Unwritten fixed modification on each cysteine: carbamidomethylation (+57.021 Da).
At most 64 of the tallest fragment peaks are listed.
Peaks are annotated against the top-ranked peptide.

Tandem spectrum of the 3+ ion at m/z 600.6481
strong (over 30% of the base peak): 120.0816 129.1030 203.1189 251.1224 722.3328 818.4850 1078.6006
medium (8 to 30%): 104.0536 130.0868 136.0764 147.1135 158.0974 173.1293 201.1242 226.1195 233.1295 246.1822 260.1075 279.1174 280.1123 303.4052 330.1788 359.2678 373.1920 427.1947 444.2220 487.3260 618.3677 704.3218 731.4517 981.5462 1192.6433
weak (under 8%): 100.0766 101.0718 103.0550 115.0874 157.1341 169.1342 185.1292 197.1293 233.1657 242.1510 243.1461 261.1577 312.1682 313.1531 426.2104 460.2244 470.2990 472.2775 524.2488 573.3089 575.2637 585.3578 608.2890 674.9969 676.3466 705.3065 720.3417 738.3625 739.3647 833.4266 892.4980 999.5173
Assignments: 120.0816: imm. F, 251.1224: a2, 818.4850: y7, 1078.6006: y9, 129.1030: y1-H2O, 722.3328: b6, 618.3677: y5, 173.1293: int SL-CO, 147.1135: y1, 444.2220: int SNKN, 731.4517: y6, 136.0764: imm. Y, 279.1174: b2, 1192.6433: y10, 201.1242: int SL, 104.0536: imm. M, 260.1075: int MQ, 373.1920: int LMQ, 487.3260: y4, 704.3218: b6-H2O, 130.0868: y1-NH3, 246.1822: y2, 981.5462: y8, 330.1788: int SNK, 359.2678: y3, 243.1461: int NK, 705.3065: b6-NH3, 608.2890: b5, 460.2244: int SLMQ, 101.0718: imm. Q, 242.1510: int QL, 470.2990: y4-NH3, 720.3417: int PYSLMQ, 312.1682: int SNK-H2O
Call: FMSNKNPYSLMQLVK
Estimated probability: 99%
Modified residues: none
Theoretical neutral mass: 1798.9110 Da
Precursor mass error: +6.4 ppm
From protein: Small ribosomal subunit protein mS29 (mRpS29, Q9W253)
Neutral mass: 1798.922 Da

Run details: The biological source of the sample is Drosophila melanogaster. Digested with trypsin. Ions fragmented via HCD.